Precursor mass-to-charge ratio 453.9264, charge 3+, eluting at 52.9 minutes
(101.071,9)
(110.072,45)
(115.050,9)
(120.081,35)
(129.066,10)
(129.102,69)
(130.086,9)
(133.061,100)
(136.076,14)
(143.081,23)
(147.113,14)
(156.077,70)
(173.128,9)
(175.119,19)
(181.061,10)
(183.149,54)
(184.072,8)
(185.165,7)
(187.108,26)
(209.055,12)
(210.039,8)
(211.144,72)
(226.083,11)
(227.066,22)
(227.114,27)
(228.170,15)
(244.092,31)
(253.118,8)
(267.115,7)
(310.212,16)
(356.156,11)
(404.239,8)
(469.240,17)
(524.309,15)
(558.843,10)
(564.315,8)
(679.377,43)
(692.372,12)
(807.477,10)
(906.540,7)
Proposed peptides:
#1 DQPLVKPILEAH | very high
Molecular formula: C62H102N16O18
Calculated monoisotopic mass: 1358.7558 Da
Bonds covered: 8 of 11
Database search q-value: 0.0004
Protein match: Exosome complex component 10 homolog (Rrp6, Q9VFF3)
Protein positions: 560-571
Termini: one end was not made by the enzyme
Peak identities:
(101.071,9) "imm Q"
(110.072,45) "imm H"
(115.050,9) "?"
(120.081,35) "?"
(129.066,10) "?"
(129.102,69) "?"
(130.086,9) "?"
(133.061,100) "?"
(136.076,14) "?"
(143.081,23) "?"
(147.113,14) "?"
(156.077,70) "y1"
(173.128,9) "?"
(175.119,19) "?"
(181.061,10) "?"
(183.149,54) "?"
(184.072,8) "?"
(185.165,7) "?"
(187.108,26) "?"
(209.055,12) "?"
(210.039,8) "?"
(211.144,72) "?"
(226.083,11) "b2-H2O"
(227.066,22) "b2-NH3"
(227.114,27) "y2"
(228.170,15) "?"
(244.092,31) "b2"
(253.118,8) "?"
(267.115,7) "?"
(310.212,16) "internal PLV"
(356.156,11) "y3"
(404.239,8) "y7++"
(469.240,17) "y4"
(524.309,15) "internal PILEA"
(558.843,10) "y10++"
(564.315,8) "y5-H2O"
(679.377,43) "y6"
(692.372,12) "?"
(807.477,10) "y7"
(906.540,7) "y8"

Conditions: Sample origin: Drosophila melanogaster. The protease here was trypsin. Acquisition details: instrument Q Exactive, fragmentation HCD.